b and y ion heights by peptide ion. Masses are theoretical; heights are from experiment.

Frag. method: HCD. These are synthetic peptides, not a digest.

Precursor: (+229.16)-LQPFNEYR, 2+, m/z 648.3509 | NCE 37
471.313; 1000 [b2]
338.182; 820 [y2]
343.254; 630 [b1]
825.389; 540 [y6]
175.119; 480 [y1]
958.520; 310 [b6]
953.448; 240 [y7]
829.477; 220 [b5]
715.434; 150 [b4]
1121.583; 110 [b7]
581.268; 50 [y4]
728.336; 50 [y5]
467.225; 40 [y3]
568.366; 40 [b3]

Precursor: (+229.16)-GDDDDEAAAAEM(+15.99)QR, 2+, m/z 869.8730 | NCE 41
747.299; 1000 [b5]
876.342; 840 [b6]
175.119; 760 [y1]
517.246; 680 [b3]
947.379; 680 [b7]
632.273; 660 [b4]
402.219; 550 [b2]
1018.416; 540 [b8]
1089.453; 440 [b9]
1160.490; 420 [b10]
303.178; 270 [y2]
287.192; 130 [b1]
1289.533; 110 [b11]

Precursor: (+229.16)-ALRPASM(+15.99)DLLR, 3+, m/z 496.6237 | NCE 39
175.119; 1000 [y1]
401.287; 860 [y3]
544.292; 512 [b8^2+]
285.700; 419 [b3^2+]
414.291; 302 [b2]
301.207; 256 [b1]
516.314; 233 [y4]
413.261; 116 [b6^2+]
600.834; 116 [b9^2+]
288.203; 70 [y2]
369.745; 47 [b5^2+]
486.779; 47 [b7^2+]
570.393; 47 [b3]
657.376; 47 [b10^2+]
750.381; 47 [y6]

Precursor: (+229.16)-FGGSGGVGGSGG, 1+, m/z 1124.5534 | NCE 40
692.357; 1000 [b6]
377.239; 870 [b1]
635.335; 630 [b5]
434.260; 610 [b2]
491.282; 600 [b3]
578.314; 470 [b4]
791.425; 170 [b7]
848.446; 150 [b8]
220.093; 60 [y3]
905.468; 60 [b9]
133.061; 40 [y2]
334.136; 40 [y5]
992.500; 20 [b10]
433.204; 10 [y6]

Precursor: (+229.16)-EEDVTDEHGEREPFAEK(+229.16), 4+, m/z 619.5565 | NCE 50
603.282; 1000 [b3]
488.255; 200 [b2]
359.213; 180 [b1]
376.276; 180 [y1]
918.425; 160 [b6]
576.355; 120 [y3]
505.318; 100 [y2]
702.351; 100 [b4]
820.477; 80 [y5]
646.346; 50 [y9^2+]
723.424; 50 [y4]
1047.468; 40 [b7]
803.398; 30 [b5]
553.314; 10 [y7^2+]
706.338; 10 [y16^3+]
714.875; 10 [y10^2+]
949.519; 10 [y6]

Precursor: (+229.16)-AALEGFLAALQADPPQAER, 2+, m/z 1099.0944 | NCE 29
697.363; 1000 [y6]
1500.826; 320 [b13]
1002.582; 80 [b8]
614.371; 70 [b4]
931.545; 70 [b7]
1073.619; 70 [b9]
818.461; 60 [b6]
1186.703; 50 [b10]
372.244; 40 [b2]
485.328; 40 [b3]
301.207; 30 [b1]
671.393; 30 [b5]
1314.762; 30 [b11]
175.119; 20 [y1]
1195.607; 20 [y11]
1266.644; 20 [y12]
1385.799; 20 [b12]
1583.818; 20 [y15]
1011.485; 10 [y9]
1124.569; 10 [y10]
1379.728; 10 [y13]
1712.860; 10 [y16]